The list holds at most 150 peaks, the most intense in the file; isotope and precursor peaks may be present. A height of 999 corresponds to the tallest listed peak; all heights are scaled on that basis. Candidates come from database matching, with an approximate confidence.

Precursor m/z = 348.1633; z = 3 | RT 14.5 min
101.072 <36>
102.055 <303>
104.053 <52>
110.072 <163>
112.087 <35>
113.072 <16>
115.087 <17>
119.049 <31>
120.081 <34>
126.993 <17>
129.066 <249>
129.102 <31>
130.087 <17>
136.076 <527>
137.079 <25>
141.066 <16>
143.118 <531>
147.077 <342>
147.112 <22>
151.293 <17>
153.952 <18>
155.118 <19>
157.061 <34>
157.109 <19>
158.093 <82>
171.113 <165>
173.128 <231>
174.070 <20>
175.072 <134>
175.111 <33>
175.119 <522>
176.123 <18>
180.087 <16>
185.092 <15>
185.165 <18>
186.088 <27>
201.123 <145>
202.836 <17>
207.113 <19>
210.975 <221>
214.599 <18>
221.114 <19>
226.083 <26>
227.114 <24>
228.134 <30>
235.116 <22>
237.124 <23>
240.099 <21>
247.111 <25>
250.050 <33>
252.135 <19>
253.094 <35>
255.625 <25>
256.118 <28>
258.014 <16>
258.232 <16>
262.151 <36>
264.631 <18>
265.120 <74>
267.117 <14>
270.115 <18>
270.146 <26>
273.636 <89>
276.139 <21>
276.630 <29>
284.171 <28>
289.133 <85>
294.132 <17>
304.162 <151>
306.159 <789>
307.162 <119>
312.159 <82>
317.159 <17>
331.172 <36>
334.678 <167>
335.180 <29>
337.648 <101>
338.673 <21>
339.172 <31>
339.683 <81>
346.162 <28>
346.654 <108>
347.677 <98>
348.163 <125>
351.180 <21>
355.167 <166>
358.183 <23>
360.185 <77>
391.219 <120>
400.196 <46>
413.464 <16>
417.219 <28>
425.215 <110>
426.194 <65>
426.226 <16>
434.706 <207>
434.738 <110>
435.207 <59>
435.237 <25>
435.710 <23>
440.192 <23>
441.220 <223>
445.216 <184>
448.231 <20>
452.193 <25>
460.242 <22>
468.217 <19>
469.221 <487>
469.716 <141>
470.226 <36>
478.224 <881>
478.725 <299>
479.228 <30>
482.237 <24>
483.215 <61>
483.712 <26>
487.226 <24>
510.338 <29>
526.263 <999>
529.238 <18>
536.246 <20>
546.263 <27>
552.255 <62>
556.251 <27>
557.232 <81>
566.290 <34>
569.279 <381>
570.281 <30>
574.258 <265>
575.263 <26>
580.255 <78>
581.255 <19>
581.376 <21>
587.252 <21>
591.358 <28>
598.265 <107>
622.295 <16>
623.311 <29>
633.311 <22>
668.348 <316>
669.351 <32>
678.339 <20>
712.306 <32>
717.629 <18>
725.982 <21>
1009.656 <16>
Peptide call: SSRNEYMR (very strong, 99%)
Molecular formula: C41H67N15O15S | Monoisotopic mass: 1041.4662 Da | Precursor error: +1.8 ppm | Bond coverage: 7 of 7 | Protein: ETS domain-containing protein Elk-1 (ELK1, P19419) | Protein positions: 148-155 | Taxon: Homo sapiens | Neutral mass: 1041.468 Da
Assignments:
y7^2+ 478.224
y2 306.159
imm Y 136.076
y1 175.119
y3 469.221
a2 147.077
imm E 102.055
y7^2+ M+1 478.725
b5 574.258
y6^2+ 434.706
b4 445.216
y7-NH3^2+ 469.716
b2 175.072
precursor^3+ 348.163
y2 M+1 307.162
y4 598.265
y2-NH3 289.133
y1-NH3 158.093
b5-NH3 557.232
y4-H2O 580.255
y6-NH3^2+ 426.194
y6^2+ M+1 435.207
imm M 104.053
internal RNE 400.196
y3 M+1 470.226
b3 331.172
imm R-NH3 112.087
b2-H2O 157.061
y5 712.306
y7^2+ M+2 479.228
a4 417.219
b5-H2O 556.251
a5 546.263
b5 M+1 575.263
y3-NH3 452.193
imm Y M+1 137.079
internal SRNE 487.226
y6^2+ M+2 435.710
internal SRN 358.183
y3^2+ 235.116
y4-H2O M+1 581.255
y1-H2O 157.109
y1 M+1 176.123
b4-NH3^2+ 214.599

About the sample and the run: Material from Homo sapiens was analysed. Experimental condition: strain: U2OS; material: cells; method: Q Exactive HF; fraction: F1. Digest: trypsin. Dissociation method: HCD.